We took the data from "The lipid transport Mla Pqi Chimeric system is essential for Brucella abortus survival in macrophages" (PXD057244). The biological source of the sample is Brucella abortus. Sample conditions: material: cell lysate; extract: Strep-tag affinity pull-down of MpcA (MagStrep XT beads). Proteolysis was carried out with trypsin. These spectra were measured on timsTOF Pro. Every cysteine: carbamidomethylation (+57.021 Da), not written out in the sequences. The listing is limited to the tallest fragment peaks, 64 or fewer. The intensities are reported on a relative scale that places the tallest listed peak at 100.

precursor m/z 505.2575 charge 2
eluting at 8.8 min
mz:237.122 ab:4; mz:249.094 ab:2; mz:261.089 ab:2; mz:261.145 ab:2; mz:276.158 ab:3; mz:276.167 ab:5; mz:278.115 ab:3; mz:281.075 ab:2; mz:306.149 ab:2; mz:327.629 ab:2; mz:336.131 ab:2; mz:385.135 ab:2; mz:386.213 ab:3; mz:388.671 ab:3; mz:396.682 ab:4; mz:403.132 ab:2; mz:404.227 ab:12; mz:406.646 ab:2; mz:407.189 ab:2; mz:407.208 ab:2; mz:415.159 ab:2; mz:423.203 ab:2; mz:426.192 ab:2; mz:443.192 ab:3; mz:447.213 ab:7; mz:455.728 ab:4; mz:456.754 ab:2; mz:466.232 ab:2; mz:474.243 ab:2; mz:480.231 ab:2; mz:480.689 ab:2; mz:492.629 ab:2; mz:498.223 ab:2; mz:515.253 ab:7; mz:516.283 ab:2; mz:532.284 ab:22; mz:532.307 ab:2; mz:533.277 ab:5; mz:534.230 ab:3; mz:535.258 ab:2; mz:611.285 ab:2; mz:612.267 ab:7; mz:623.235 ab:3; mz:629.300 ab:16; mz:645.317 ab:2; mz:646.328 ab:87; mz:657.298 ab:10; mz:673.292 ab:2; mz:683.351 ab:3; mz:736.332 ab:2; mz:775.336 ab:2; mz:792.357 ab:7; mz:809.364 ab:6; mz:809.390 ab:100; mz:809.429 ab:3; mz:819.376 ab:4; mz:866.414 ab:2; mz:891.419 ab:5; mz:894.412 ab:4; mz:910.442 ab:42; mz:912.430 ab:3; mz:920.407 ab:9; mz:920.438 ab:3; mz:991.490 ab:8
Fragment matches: 276.167 y2; 278.115 internal-YN; 386.213 y3-H2O; 396.682 y6-NH3(2+); 404.227 y3; 447.213 y7-NH3(2+); 455.728 y7(2+); 515.253 y4-NH3; 532.284 y4; 534.230 internal-YNQQ; 629.300 y5-NH3; 646.328 y5; 792.357 y6-NH3; 809.390 y6; 910.442 y7
ID: VTYNQQTR
Posterior probability: 99%
Modifications: none
Precursor mass error: +1.6 ppm
Matched intensity: 69%
Cleavages seen: 6 of 7
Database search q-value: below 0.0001
Precursor neutral mass: 1008.500 Da
Order not fixed by the main ion series: T7-R8